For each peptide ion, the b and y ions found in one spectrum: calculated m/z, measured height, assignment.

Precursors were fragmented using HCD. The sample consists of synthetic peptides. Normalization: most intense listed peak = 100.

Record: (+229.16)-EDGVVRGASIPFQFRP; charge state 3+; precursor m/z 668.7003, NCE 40
116.07;34.08 [y1] 272.17;11.36 [y2] 359.21;18.18 [b1] 396.21;11.36 [y6^2+]
419.24;11.36 [y3] 443.25;25.00 [b6^2+] 471.76;2.27 [b7^2+] 474.24;72.71 [b2]
507.28;6.82 [b8^2+] 531.26;40.92 [b3] 547.30;13.64 [y4] 550.80;52.29 [b9^2+]
607.34;84.08 [b10^2+] 630.33;88.62 [b4] 638.35;2.27 [y11^2+] 655.87;18.18 [b11^2+]
694.37;29.54 [y5] 729.40;63.62 [b5] 765.93;50.00 [y14^2+] 791.42;100.00 [y6]
793.43;40.92 [b13^2+] 823.44;6.82 [y15^2+] 866.96;11.36 [b14^2+] 904.50;11.36 [y7]
991.54;13.64 [y8] 1062.57;6.82 [y9] 1100.59;2.27 [b9] 1119.59;27.27 [y10]
1213.67;4.54 [b10]